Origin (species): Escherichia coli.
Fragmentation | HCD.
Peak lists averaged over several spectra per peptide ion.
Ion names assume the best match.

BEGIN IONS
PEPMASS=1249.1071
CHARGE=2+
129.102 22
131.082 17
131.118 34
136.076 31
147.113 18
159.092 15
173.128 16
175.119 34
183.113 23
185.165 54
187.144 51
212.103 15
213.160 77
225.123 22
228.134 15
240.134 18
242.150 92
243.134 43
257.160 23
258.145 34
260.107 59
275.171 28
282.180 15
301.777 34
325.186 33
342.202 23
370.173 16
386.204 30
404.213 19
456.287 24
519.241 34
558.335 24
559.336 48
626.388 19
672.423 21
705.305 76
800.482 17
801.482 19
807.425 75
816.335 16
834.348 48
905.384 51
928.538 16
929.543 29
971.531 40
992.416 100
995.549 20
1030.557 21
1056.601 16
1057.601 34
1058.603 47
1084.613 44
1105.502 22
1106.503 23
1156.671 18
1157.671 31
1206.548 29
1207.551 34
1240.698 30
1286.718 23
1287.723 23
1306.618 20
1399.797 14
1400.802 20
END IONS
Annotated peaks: 147.113 -> y1 +K | 275.171 -> y2 +Q | 404.213 -> y3 +E | 519.241 -> y4 +D | 705.305 -> y6 +GE | 834.348 -> y7 +E | 905.384 -> y8 +A | 992.416 -> y9 +S | 1105.502 -> y10 +I | 1206.548 -> y11 +T | 242.150 -> b2 +LQ | 626.388 -> b6 | 129.102 -> y1-H2O | 257.160 -> y2-H2O | 258.145 -> y2-NH3 | 386.204 -> y3-H2O | 816.335 -> y7-H2O | 225.123 -> b2-NH3 | 325.186 -> b3-H2O | 995.549 -> b10-H3PO4 | 1106.503 -> y10 M+1 | 1207.551 -> y11 M+1
ID: LQTLGLT[Phospho]QGTVVTISAEGEDEQK
Assignment confidence: 0.45
Close rivals: LQTLGLTQGT[Phospho]VVTISAEGEDEQK, 0.40; LQT[Phospho]LGLTQGTVVTISAEGEDEQK, 0.10
These differ only in where the modification sits.
From protein: Phosphocarrier protein HPr (ptsH, P0AA04)